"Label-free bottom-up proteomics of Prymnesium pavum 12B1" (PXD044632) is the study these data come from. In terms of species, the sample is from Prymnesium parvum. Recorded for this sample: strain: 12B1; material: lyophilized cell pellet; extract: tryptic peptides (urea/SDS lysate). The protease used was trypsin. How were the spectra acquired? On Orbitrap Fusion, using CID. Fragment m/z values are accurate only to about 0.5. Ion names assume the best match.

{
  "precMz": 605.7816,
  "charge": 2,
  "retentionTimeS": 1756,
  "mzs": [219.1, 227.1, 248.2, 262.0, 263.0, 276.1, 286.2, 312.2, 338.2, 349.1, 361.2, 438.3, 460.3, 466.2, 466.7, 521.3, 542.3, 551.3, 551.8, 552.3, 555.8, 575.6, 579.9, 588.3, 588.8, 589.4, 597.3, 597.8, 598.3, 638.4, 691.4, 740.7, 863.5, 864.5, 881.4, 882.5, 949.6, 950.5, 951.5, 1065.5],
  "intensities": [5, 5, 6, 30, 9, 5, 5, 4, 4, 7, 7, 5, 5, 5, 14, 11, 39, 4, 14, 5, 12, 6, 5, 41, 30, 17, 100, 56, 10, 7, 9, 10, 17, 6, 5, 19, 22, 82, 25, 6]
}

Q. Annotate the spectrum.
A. y2 (248.2); b2 (262.0); y5-18^2 (286.2); b3 (349.1); y3 (361.2); y4 (460.3); b5 (521.3); y5 (589.4); y9 (949.6)

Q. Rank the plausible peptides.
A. TC[Carbamidomethyl]SGDTEVLTK (prob. 99%)